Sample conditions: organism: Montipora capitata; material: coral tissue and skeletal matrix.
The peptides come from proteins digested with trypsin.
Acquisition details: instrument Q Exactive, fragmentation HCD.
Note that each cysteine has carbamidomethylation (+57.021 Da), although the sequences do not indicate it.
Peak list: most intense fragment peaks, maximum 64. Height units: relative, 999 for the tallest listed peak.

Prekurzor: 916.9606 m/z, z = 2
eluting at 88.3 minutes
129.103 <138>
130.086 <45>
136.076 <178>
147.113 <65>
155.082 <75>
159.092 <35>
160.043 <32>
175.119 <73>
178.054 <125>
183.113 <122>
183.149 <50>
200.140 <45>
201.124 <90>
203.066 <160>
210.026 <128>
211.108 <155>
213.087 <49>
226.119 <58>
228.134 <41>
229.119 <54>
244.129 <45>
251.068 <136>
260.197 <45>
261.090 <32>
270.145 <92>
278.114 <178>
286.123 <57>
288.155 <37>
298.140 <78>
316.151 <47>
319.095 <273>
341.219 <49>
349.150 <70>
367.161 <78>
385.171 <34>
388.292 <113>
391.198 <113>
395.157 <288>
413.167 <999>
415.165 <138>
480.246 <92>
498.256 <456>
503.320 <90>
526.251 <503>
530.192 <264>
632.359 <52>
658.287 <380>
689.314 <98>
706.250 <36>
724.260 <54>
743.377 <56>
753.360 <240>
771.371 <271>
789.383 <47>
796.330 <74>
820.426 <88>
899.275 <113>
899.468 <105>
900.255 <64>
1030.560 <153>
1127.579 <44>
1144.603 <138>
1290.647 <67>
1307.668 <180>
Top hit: [Gln->pyro-Glu]-QVSDIYNIPGMEDKLK
Probability correct: 99%
Next best: -
Modifications: cyclisation to pyroglutamate on the N-terminus
Chemical formula: C81H129N19O27S
Monoisotopic mass: 1831.9026 Da
Mass error: +2.2 ppm
Explained intensity: 73%
Bond coverage: 12 of 15
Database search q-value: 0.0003
Order taken from the database: Q1-V2, I8-P9, G10-M11
Fragment ions:
147.113: y1
260.197: y2
388.292: y3
503.320: y4
632.359: y5
820.426: y7
1030.560: y9
1144.603: y10
1307.668: y11
211.108: b2
298.140: b3
413.167: b4
526.251: b5
689.314: b6
129.103: y1-H2O
130.086: y1-NH3
899.468: y8-H2O
1127.579: y10-NH3
1290.647: y11-NH3
395.157: b4-H2O
183.113: a2
270.145: a3
385.171: a4
498.256: a5
155.082: internal PG
200.140: internal NI-CO
201.124: internal DI-CO
203.066: internal SD
228.134: internal NI
229.119: internal DI
244.129: internal DK
261.090: internal ME
278.114: internal YN
286.123: internal PGM
316.151: internal SDI
391.198: internal IYN
415.165: internal PGME
530.192: internal PGMED
658.287: internal PGMEDK
136.076: imm(Y)